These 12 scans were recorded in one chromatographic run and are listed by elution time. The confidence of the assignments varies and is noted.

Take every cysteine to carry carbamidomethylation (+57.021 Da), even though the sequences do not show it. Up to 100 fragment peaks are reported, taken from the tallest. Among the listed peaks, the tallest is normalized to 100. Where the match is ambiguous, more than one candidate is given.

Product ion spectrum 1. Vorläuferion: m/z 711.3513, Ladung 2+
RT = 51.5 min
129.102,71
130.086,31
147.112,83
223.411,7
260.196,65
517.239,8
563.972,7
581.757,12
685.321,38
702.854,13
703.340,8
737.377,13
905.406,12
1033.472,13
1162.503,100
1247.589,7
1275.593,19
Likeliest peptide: GVQREN[Deamidated]GYQEIK
Confidence in the match: 0.85
Mods: deamidation on N6 | Formula: C60H96N18O22 | Residues the ladder does not order: G1-N6, G7-Y8
Peak assignments:
  129.102 a2
  130.086 y1-NH3
  147.112 y1
  260.196 y2
  517.239 b9^2
  581.757 b10^2
  685.321 b6
  737.377 y6
  905.406 b8
  1033.472 b9
  1162.503 b10
  1247.589 y10-H2O
  1275.593 b11

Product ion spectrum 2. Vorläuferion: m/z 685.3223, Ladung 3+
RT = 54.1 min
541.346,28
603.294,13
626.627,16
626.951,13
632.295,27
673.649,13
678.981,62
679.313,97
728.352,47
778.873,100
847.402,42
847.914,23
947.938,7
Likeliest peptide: SASNHTYSTQRGENMTLR with an M+1 precursor
Confidence in the match: 0.60
Peak assignments:
  632.295 y16^3
  678.981 parent-H2O^3
  679.313 parent-NH3^3
  728.352 y12^2
  778.873 y13^2
  847.402 y14^2
  947.938 y16^2

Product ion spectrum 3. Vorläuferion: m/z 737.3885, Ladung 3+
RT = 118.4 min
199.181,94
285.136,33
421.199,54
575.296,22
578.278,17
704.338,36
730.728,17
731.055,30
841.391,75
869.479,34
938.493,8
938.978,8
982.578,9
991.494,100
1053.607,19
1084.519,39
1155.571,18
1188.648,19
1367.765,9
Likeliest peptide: LIGGLRDGSIAAGSVHEGQGWK with an M+2 precursor
Confidence in the match: 0.90
Mods: none | Formula: C96H154N30O30 | Residues the ladder does not order: G3-S9, G13-V15, G18-G20, W21-K22
Peak assignments:
  199.181 a2
  421.199 y7^2
  575.296 y5
  578.278 y11^2
  704.338 y6
  730.728 parent-H2O^3
  731.055 parent-NH3^3
  841.391 y7
  869.479 b9
  938.493 b20^2
  982.578 b10
  991.494 y20^2
  1053.607 b11
  1084.519 y10
  1155.571 y11
  1367.765 b15

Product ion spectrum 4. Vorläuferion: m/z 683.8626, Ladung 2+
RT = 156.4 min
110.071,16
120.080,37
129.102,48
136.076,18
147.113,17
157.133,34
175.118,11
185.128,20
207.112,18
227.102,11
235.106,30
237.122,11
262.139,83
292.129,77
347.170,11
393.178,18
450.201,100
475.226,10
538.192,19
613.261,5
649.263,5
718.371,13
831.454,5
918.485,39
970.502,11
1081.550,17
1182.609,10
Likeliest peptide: ALTYSLETLQ[Deamidated]AR
Confidence in the match: 0.90
Mods: deamidation on Q10 | Formula: C60H99N15O21 | Residues the ladder does not order: A1-L2, E7-A11
Peak assignments:
  136.076 imm(Y)
  157.133 a2
  175.118 y1
  185.128 b2
  718.371 y6
  831.454 y7
  918.485 y8
  1081.550 y9
  1182.609 y10

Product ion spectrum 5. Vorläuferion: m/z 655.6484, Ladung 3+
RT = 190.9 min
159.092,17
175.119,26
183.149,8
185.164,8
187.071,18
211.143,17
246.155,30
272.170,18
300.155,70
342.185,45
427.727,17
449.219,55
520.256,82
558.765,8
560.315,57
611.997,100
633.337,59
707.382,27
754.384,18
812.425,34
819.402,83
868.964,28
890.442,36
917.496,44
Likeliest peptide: ADLFWGTGPEAGELAGNMK with an M+1 precursor
Confidence in the match: 0.90
Mods: none | Formula: C87H130N22O28S | Residues the ladder does not order: A1-D2, F4-G8, P9-E10, G12-E13, G16-K19
Peak assignments:
  159.092 imm(W)
  187.071 b2
  300.155 b3
  449.219 y4
  520.256 y5
  558.765 y11^2
  633.337 y6
  819.402 y8
  890.442 y9

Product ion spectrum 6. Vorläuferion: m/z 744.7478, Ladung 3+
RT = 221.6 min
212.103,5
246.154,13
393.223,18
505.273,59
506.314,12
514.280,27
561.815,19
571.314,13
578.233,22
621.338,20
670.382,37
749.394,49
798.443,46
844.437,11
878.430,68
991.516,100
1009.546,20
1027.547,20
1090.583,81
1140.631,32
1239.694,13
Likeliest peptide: VRLDSVQQTLVLEQDLFRA with an M+2 precursor
Confidence in the match: 0.99
Mods: none | Formula: C98H164N28O31 | Residues the ladder does not order: V1-S5, Q8-T9, D15-L16, R18-A19
Peak assignments:
  246.154 y2
  393.223 y3
  505.273 b9-H2O^2
  514.280 b9^2
  561.815 b10-H2O^2
  571.314 b5
  621.338 y5
  670.382 b6
  749.394 y6
  798.443 b7
  878.430 y7
  991.516 y8
  1009.546 b9-H2O
  1027.547 b9
  1090.583 y9
  1140.631 b10
  1239.694 b11

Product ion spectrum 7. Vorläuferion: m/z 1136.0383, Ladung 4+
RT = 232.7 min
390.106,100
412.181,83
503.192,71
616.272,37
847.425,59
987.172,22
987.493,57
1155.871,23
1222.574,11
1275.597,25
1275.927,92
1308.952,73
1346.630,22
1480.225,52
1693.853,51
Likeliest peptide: DNCIIVCSIENFDPMGVHTGDSITVAPAQTLTDKEYQIMR with an M+2 precursor
Confidence in the match: 0.55
Peak assignments:
  390.106 b3
  503.192 b4
  616.272 b5
  847.425 y14^2
  1275.597 y34^3
  1275.927 y34^3 isotope
  1480.225 y27^2
  1693.853 y14

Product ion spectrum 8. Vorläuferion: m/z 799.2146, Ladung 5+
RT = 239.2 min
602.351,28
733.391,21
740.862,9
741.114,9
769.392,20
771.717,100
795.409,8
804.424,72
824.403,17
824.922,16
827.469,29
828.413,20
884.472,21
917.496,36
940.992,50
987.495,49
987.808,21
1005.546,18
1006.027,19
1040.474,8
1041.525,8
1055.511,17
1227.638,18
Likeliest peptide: MINKESLTHHISQQFNAELEEVRSHLLAMGGLVEK with an M+3 precursor
Confidence in the match: 0.55
Peak assignments:
  602.351 y6
  733.391 y7
  804.424 y8
  824.403 b14^2
  884.472 y16^2
  917.496 y9
  1005.546 y18^2

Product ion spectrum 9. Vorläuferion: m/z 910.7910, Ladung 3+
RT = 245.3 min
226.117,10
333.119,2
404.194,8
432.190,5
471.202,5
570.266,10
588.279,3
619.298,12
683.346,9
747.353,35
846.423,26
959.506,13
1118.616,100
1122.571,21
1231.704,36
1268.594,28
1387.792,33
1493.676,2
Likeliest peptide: YPFQIQQTFDPGAIYLVQNAMQR with an M+2 precursor
Confidence in the match: 0.90
Mods: none | Formula: C125H186N32O35S | Residues the ladder does not order: Y1-D10, P11-I14, N19-R23
Peak assignments:
  226.117 PGA internal
  619.298 y5
  747.353 y6
  846.423 y7
  959.506 y8
  1122.571 y9
  1268.594 b10

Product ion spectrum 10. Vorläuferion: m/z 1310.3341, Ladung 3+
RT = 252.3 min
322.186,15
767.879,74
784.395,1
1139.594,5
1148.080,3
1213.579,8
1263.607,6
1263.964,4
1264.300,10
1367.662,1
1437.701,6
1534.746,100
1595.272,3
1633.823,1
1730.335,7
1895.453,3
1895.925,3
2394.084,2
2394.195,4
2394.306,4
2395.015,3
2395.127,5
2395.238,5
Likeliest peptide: SVGLLGNVEGEVRPQPFVEDTAVPPEQLADYIADFR with an M+1 precursor
Confidence in the match: 0.55
Peak assignments:
  322.186 y2
  767.879 y13^2
  784.395 y6
  1148.080 b22^2
  1437.701 y12
  1534.746 y13
  1633.823 y14
  2394.195 b23

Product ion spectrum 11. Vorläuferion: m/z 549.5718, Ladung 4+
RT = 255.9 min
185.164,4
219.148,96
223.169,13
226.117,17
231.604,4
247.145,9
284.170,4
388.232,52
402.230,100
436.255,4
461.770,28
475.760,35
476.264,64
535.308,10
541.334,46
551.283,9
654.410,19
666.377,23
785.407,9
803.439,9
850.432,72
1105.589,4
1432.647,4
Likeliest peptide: KGIELIPLPQVIYFIADHK with an M+1 precursor
Confidence in the match: 0.60
Peak assignments:
  284.170 y2
  541.334 b5
  654.410 b6
  1105.589 y9

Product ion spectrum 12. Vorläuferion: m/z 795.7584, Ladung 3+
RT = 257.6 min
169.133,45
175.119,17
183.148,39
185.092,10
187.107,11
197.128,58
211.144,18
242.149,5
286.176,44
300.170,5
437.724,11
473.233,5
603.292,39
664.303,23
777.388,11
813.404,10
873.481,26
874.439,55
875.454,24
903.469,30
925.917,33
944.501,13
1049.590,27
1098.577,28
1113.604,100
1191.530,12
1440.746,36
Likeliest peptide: SVVTQASSAIPVMPLYLSM[Oxidation]VFK with an M+1 precursor
Confidence in the match: 0.90
Mods: oxidation on M19 | Formula: C109H178N24O31S2 | Residues the ladder does not order: S1-V2, T4-I10, P11-M13, P14-L15, Y16-M19, V20-K22
Peak assignments:
  183.148 IP-CO internal
  187.107 b2
  197.128 y3^2
  211.144 IP internal
  286.176 b3
  813.404 b9-H2O
  903.469 y7
  944.501 b10
  1113.604 y9
  1440.746 y12

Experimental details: The analysed material came from Pseudomonas putida KT2440. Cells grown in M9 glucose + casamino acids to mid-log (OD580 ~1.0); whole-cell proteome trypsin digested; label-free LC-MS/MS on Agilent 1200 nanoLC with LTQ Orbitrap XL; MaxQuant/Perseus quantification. Sample conditions: strain: PaW85 (KT2440 isogenic); material: whole cells; genotype: wild type; medium: M9 glucose + casamino acids; time: mid-log phase. The protease here was trypsin. Data acquired on LTQ Orbitrap XL.